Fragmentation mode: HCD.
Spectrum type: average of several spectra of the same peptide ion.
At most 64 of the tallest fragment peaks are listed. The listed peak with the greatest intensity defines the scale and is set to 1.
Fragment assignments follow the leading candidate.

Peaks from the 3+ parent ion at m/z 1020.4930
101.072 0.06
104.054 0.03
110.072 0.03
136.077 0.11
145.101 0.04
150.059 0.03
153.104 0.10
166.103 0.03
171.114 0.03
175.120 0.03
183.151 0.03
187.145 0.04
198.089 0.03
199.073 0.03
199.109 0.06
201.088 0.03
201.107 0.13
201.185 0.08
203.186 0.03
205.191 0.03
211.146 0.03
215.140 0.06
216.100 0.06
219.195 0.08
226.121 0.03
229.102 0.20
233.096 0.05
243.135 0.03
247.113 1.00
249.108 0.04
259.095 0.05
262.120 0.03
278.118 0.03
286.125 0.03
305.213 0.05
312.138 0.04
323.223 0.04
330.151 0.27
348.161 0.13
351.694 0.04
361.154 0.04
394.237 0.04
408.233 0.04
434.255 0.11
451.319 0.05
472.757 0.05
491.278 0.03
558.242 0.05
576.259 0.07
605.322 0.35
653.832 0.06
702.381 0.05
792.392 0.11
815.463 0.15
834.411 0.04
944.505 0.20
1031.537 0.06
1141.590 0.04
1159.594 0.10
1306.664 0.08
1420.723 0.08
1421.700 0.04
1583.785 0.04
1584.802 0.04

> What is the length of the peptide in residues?
25 amino acid residues.

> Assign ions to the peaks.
{"101.072": "immonium Q", "104.054": "immonium M", "136.077": "immonium Y", "150.059": "y1", "171.114": "internal TP-CO", "183.151": "internal PI-CO", "187.145": "internal TL-CO", "198.089": "internal SQ-H2O", "199.109": "internal TP", "201.088": "internal EA", "211.146": "internal PI", "215.140": "internal TL", "216.100": "internal SQ", "229.102": "y2-H2O", "233.096": "internal MT", "243.135": "internal IE", "247.113": "y2", "262.120": "internal FN", "278.118": "internal NY", "305.213": "intact tag", "330.151": "y3-H2O", "348.161": "y3", "434.255": "b1", "491.278": "b2", "558.242": "y5-H2O", "576.259": "y5", "605.322": "b3", "702.381": "b4", "815.463": "b5", "944.505": "b6", "1031.537": "b7", "1141.590": "b8-H2O", "1159.594": "b8", "1306.664": "b9", "1420.723": "b10", "1583.785": "b11", "1584.802": "b11 isotope"}

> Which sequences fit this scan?
(+304.21)-EGNPIESQFNYTLEAAQSSLPMTPM, 0.99

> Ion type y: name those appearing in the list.
y1, y2, y3 and y5.